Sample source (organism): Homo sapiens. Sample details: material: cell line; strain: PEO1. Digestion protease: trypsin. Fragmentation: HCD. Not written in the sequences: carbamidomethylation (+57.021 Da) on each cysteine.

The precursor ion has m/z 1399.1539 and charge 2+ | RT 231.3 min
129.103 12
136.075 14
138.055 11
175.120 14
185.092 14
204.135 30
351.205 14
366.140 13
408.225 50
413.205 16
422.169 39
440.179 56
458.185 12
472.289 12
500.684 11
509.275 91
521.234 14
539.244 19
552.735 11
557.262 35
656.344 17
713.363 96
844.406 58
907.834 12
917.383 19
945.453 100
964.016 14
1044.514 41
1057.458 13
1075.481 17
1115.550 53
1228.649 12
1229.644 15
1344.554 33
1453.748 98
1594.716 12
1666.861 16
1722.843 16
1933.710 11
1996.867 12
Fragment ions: y2 +GK at 204.135; y3 +F at 351.205; y4 +G at 408.225; y5 +T at 509.275; y6 +F at 656.344; y7 +G at 713.363; y8 +M at 844.406; y9 +T at 945.453; y10 +V at 1044.514; y11 +A at 1115.550; y12 +L at 1228.649; y14 +PQ at 1453.748; y17 +GPD at 1722.843; b5 at 458.185; b6 +V at 557.262; b10 at 917.383; b15 at 1344.554; y1-H2O at 129.103; b5-H2O at 440.179; b6-H2O at 539.244; b12-H2O at 1057.458; int PS at 185.092; int PSEV at 413.205; y12+i at 1229.644
Assignment: SGPSEVTGSDASGPDPQLAVTMGFTGFGK (confident)
Bond coverage: 16 of 28; Protein match: WD repeat-containing protein 70 (WDR70, Q9NW82); Taxon: Homo sapiens; Observed mass: 2796.293 Da; Stretches of unproven order: S1-E5, T7-D10, A11-S12, G13-D15, P16-Q17, G28-K29